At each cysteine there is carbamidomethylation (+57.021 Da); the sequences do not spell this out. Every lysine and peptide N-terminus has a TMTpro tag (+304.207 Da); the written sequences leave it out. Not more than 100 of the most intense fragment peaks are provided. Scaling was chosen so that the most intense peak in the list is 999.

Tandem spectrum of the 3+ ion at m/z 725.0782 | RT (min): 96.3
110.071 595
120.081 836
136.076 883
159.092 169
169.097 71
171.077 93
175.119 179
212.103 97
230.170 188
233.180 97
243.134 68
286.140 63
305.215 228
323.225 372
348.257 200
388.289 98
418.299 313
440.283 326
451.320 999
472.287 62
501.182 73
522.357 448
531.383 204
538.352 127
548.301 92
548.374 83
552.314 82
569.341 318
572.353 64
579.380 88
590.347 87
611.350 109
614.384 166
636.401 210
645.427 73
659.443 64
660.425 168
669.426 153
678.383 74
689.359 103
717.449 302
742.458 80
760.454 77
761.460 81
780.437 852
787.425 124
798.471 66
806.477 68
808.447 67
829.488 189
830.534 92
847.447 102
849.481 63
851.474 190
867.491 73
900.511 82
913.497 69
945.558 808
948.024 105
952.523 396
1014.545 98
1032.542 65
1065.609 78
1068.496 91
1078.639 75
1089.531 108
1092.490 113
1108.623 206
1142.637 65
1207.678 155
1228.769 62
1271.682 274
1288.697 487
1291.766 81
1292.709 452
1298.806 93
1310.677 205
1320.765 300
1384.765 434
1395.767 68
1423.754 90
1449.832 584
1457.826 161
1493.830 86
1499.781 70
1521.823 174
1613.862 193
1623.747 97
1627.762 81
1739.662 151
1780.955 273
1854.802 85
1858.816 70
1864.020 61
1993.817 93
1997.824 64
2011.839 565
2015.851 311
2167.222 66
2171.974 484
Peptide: LLEGLDYLTAPNPPSIR
Confidence: 0.99
Mods: only the fixed ones
Formula: C93[13C]7H162N22[15N]2O29
Intensity explained: 27%
From protein: RING-type E3 ubiquitin transferase (Mid2, A0A0G2JWJ3)
Residues: 392-408
Taxon: Rattus norvegicus
Residues the ladder does not order: P11-N12, P14-I16
Peak identities: 136.076 = imm. Y, 780.437 = y7, 945.558 = b6, 952.523 = y9, 569.341 = y5, 418.299 = b1, 717.449 = b4, 305.215 = whole tag, 1108.623 = b7, 531.383 = b2, 851.474 = y8, 175.119 = y1, 660.425 = b3, 830.534 = b5, 552.314 = y5-NH3, 1065.609 = y10, 286.140 = int. GLD, 472.287 = y4

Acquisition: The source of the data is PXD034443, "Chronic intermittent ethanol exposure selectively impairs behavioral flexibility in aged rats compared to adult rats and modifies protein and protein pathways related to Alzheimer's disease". The sample was prepared from Rattus norvegicus. Protein cleavage by trypsin. Acquired on Q Exactive HF.